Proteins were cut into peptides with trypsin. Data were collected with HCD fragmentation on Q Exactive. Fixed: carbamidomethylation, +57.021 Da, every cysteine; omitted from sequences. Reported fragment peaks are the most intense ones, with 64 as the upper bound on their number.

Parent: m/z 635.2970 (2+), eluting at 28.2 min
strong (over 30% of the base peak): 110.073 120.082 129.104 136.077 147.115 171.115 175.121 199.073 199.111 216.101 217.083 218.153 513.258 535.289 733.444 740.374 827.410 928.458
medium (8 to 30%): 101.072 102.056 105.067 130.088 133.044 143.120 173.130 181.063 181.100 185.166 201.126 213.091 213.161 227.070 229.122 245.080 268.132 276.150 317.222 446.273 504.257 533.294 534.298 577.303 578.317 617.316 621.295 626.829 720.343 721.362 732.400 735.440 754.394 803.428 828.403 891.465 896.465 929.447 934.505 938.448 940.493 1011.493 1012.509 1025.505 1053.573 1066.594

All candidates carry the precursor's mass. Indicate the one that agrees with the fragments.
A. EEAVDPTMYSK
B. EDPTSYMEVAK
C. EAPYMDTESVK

B
How many b and y ions does each candidate match? 2 for A, 10 for B and 1 for C.

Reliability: high
Peaks accounted for:
- a1, 102.056
- y1-H2O, 129.104
- y1-NH3, 130.088
- imm Y, 136.077
- y1, 147.115
- y2-NH3, 201.126
- a2, 217.083
- y2, 218.153
- b2-H2O, 227.070
- b2, 245.080
- y3, 317.222
- y9-H2O 2+, 504.257
- y9 2+, 513.258
- y5, 577.303
- y6, 740.374
- y7, 827.410
- y8, 928.458
- y9, 1025.505